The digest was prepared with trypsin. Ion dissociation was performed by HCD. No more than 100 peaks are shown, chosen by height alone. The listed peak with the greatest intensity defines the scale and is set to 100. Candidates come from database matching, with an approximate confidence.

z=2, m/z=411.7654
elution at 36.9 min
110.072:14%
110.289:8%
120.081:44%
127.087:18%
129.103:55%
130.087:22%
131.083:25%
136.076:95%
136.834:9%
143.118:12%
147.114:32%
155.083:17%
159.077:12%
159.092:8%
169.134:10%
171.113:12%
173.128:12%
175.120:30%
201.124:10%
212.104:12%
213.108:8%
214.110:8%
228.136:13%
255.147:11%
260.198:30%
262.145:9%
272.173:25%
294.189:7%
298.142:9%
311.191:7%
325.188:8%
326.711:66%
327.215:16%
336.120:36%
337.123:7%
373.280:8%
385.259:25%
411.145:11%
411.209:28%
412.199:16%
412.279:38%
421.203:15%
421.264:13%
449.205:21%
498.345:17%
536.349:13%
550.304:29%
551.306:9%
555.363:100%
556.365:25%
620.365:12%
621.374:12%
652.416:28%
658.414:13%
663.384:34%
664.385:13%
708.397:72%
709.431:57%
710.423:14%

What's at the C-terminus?
R, arginine.

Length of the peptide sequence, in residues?
Number of residues: 8.

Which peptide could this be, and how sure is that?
{"LGPGILPR": "99%"}

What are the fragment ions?
a2 at 143.118, b2 at 171.113, y1 at 175.120, internal-GPG at 212.104, y2-NH3 at 255.147, y2 at 272.173, b4 at 325.188, y6++ at 326.711, y6++ iso1 at 327.215, y3 at 385.259, y4 at 498.345, y5 at 555.363, y5 iso1 at 556.365, y6 at 652.416, y7 at 709.431

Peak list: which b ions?
b2 and b4.

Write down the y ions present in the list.
y1, y2, y3, y4, y5, y6 and y7.

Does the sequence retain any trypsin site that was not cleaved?
No site was missed.